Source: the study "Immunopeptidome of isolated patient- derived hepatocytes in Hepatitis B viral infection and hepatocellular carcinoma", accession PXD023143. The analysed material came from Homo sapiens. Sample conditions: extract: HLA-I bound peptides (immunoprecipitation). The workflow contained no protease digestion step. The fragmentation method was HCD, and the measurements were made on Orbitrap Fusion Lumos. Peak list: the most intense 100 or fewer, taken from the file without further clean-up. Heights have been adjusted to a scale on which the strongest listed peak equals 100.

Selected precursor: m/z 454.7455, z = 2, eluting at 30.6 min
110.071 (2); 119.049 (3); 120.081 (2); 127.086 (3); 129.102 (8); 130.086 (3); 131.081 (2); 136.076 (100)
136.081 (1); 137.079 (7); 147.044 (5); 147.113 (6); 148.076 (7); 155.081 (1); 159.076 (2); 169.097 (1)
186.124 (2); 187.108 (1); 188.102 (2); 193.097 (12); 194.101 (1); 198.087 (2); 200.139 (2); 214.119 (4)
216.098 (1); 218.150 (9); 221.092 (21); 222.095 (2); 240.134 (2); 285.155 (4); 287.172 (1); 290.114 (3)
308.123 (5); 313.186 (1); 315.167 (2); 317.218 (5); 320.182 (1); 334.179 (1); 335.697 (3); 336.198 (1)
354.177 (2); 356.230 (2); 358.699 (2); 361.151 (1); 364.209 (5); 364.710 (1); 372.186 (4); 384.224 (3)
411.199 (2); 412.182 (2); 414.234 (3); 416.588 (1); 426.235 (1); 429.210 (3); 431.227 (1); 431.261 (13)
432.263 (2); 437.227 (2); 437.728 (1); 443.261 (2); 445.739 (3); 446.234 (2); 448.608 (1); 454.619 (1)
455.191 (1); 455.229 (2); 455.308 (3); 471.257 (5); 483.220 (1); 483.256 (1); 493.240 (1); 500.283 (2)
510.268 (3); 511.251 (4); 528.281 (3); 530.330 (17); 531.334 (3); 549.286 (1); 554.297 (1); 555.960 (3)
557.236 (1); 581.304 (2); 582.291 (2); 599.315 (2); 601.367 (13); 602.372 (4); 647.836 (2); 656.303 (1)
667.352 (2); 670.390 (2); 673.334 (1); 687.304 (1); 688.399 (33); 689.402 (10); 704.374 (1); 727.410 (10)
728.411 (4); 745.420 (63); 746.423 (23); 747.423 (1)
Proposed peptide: YGSAVNVAK (99%)
Modifications: none | Calculated mass: 907.4763 Da | Error: +0.1 ppm | Matched intensity: 81% | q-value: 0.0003 | Measured neutral mass: 907.476 Da
What each peak is:
* 136.076 = immonium Y
* 745.420 = y8
* 688.399 = y7
* 746.423 = y8 isotope
* 221.092 = b2
* 530.330 = y5
* 601.367 = y6
* 431.261 = y4
* 193.097 = a2
* 689.402 = y7 isotope
* 727.410 = y8-18
* 218.150 = y2
* 129.102 = y1-18
* 137.079 = immonium Y isotope
* 147.113 = y1
* 317.218 = y3
* 308.123 = b3
* 364.209 = y8-18^2
* 214.119 = internal VN
* 728.411 = y8-18 isotope
* 285.155 = internal AVN
* 602.372 = y6 isotope
* 372.186 = internal SAVN
* 130.086 = y1-17
* 531.334 = y5 isotope
* 414.234 = y4-17
* 384.224 = internal AVNV
* 445.739 = p-18^2
* 335.697 = y7-18^2
* 290.114 = b3-18
* 432.263 = y4 isotope
* 315.167 = internal GSAV
* 198.087 = internal GSA-18
* 200.139 = y2-18
* 446.234 = p-17^2
* 159.076 = internal SA
* 186.124 = internal VN-28
* 131.081 = internal SA-28
* 222.095 = b2 isotope
* 670.390 = y7-18
* 336.198 = y7-18^2 isotope
* 361.151 = b4-18
* 364.710 = y8-18^2 isotope
* 313.186 = internal VNV
* 747.423 = y8 2nd isotope
* 673.334 = b7-18
* 194.101 = a2 isotope
* 216.098 = internal GSA